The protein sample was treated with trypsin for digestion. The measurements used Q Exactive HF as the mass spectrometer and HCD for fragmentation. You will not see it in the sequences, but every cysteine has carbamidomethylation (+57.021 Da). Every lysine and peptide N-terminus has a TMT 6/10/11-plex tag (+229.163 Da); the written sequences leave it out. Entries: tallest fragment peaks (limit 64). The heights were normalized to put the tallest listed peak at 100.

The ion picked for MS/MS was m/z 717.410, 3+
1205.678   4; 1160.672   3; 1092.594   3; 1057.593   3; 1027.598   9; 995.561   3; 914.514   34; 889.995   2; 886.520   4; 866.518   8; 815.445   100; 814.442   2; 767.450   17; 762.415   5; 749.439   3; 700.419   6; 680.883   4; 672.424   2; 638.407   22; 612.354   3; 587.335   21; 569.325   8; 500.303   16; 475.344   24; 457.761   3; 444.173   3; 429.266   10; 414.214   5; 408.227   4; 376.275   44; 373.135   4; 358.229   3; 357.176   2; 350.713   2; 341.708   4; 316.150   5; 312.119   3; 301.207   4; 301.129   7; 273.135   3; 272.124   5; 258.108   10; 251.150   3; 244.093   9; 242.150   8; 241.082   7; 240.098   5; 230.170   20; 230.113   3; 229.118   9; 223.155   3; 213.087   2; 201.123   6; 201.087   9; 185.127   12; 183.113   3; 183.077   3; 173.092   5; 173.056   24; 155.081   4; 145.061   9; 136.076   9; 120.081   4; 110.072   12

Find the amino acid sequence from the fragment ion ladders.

The precursor appears at m/z 717.410 with charge 3+; its neutral mass is 2149.208 Da.

y series, C-terminal residue first, counted from water plus a proton (19.018):
y1 376.275: +357.257 = K(+229.16)
y2 475.344: +99.069 = V
y3 638.407: +163.063 = Y
y4 767.450: +129.043 = E
y5 866.518: +99.068 = V
y6 995.561: +129.043 = E
Intact peptide (MH+) less the final y ion: 1154.65 = residues left unassigned

b series, read from the N-terminus, starting from a proton (1.007):
b1 301.207: +300.200 = A with the terminal +229.16
b2 358.229: +57.022 = G
b3 429.266: +71.037 = A
b4 500.303: +71.037 = A
b5 587.335: +87.032 = S
b6 700.419: +113.084 = L/I
b7 815.445: +115.026 = D
b8 914.514: +99.069 = V
b9 1027.598: +113.084 = L/I

Given the precursor mass, the b ion at 1027.598 and the y ion at 995.561 break bonds that are 128.06 apart: Q

The spectrum is assigned to AGAASLDVIQEVEYVK, calculated mass 2149.204 Da. Caveat: nothing in these steps tells L from I.

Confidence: 0.99
Matched peaks: 136.076: Y immonium, 183.113: internal SL-H2O, 201.123: internal SL, 229.118: internal LD, 230.113: internal AAS, 230.170: whole tag, 240.098: internal QE-H2O, 242.150: internal IQ, 258.108: internal QE, 301.207: b1, 316.150: internal SLD, 357.176: internal QEV, 358.229: b2, 376.275: y1, 429.266: b3, 475.344: y2, 500.303: b4, 569.325: b5-H2O, 587.335: b5, 638.407: y3, 672.424: a6, 700.419: b6, 749.439: y4-H2O, 767.450: y4, 815.445: b7, 866.518: y5, 886.520: a8, 914.514: b8, 995.561: y6, 1027.598: b9